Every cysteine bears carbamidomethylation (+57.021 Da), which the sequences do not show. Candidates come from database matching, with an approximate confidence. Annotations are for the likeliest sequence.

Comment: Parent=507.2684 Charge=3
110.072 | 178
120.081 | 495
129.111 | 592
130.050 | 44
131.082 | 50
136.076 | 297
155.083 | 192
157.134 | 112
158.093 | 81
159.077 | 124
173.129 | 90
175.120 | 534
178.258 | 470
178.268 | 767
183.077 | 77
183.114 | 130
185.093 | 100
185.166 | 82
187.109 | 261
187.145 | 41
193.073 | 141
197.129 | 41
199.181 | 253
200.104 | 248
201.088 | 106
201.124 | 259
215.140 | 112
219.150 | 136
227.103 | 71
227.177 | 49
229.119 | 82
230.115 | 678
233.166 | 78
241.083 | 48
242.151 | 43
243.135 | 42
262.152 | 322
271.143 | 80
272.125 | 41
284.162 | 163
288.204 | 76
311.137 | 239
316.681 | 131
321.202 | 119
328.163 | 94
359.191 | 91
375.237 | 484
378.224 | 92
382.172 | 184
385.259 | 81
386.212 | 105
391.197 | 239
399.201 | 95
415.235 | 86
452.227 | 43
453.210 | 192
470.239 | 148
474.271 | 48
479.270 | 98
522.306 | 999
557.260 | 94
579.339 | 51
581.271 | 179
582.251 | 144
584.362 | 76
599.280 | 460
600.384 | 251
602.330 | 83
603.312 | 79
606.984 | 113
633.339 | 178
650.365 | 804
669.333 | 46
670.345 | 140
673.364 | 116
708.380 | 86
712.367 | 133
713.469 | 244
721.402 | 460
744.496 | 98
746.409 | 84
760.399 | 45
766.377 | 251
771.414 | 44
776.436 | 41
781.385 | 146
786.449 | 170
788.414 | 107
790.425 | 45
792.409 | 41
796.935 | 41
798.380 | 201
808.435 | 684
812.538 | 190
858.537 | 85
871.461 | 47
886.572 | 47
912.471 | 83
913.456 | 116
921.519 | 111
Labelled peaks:
ion	m/z
y4+	522.306
y5+	650.365
y7+	808.435
y1+	175.120
imm. F	120.081
y3+	375.237
b6+	599.280
y6+	721.402
y2+	262.152
internal LS	201.124
b2+	200.104
b3-NH3+	311.137
b5-NH3+	453.210
b4-NH3+	382.172
b6-H2O+	581.271
y5-NH3+	633.339
b5+	470.239
b8-H2O+	781.385
b6-NH3+	582.251
b7+	712.367
y5-H2O++	316.681
internal LS-H2O	183.114
internal SA	159.077
internal EL-CO	215.140
y8+	921.519
internal AE	201.088
b4+	399.201
b3+	328.163
internal LS-CO	173.129
y1-NH3+	158.093
internal AQA	271.143
b2-NH3+	183.077
internal SA-CO	131.082
y7-H2O+	790.425
prec++	760.399
b5-H2O+	452.227
internal EL	243.135
internal AAE	272.125
Putative IDs:
  QAQAAELSAQFLSR	high, 99%
Mods: none
Molecular formula: C65H106N20O22
Theoretical neutral mass: 1518.7791 Da
Precursor error: +2.8 ppm
Cleavages seen: 12 of 13
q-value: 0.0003
From protein: Tail-specific protease (prc, A0AAN1BK57)
Position in protein: 34-47
Organism: Rhizobium etli
Stretches of unproven order: Q1-A2

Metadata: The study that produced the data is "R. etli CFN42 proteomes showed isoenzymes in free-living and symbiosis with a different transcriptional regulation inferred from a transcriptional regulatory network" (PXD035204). Derived from Rhizobium etli CFN 42. Recorded for this sample: strain: CFN42; material: bacteroids from root nodules; setting: symbiosis with Phaseolus vulgaris; time: 18 days post-inoculation. Cleaved with trypsin. Note that the data were acquired on LTQ with HCD fragmentation.